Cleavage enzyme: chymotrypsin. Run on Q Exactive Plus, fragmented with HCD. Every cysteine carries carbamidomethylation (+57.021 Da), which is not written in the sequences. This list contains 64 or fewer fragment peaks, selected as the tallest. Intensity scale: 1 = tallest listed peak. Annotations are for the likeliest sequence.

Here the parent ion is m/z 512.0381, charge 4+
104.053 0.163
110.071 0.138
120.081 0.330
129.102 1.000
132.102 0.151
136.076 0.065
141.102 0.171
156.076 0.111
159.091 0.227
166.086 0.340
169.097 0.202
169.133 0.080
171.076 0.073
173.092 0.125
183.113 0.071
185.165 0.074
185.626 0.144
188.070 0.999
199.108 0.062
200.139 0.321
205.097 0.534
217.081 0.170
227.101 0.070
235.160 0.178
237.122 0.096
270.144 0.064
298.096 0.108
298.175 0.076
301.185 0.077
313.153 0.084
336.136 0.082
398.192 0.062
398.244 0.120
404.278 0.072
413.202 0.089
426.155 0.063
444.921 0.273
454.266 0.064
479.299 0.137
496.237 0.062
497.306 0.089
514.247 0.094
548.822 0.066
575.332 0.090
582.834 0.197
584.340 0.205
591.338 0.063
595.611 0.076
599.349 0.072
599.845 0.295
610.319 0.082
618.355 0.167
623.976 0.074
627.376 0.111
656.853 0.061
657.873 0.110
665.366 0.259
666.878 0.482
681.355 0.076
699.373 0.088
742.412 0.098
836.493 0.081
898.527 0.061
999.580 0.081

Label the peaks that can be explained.
m/z 120.081: Imm-F
m/z 166.086: y1
m/z 183.113: b2-17
m/z 200.139: b2
m/z 237.122: y2
m/z 270.144: int. PAT
m/z 298.175: int. TPV
m/z 301.185: b3
m/z 398.244: b4
m/z 413.202: int. PVTD
m/z 444.921: y13^3+
m/z 479.299: b5-18
m/z 497.306: b5
m/z 582.834: y11^2+
m/z 618.355: y12^2+
m/z 657.873: y13-18^2+
m/z 666.878: y13^2+
m/z 836.493: y7

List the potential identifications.
  AKTPVTDPATGAVKEKITAF (confidence 99%)

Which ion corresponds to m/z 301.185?
It is b3 at m/z 301.185: the first 3 residues (AKT), charge 1+.

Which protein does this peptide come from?
Very long-chain specific acyl-CoA dehydrogenase, mitochondrial (ACADVL, P49748), residues 263 to 282.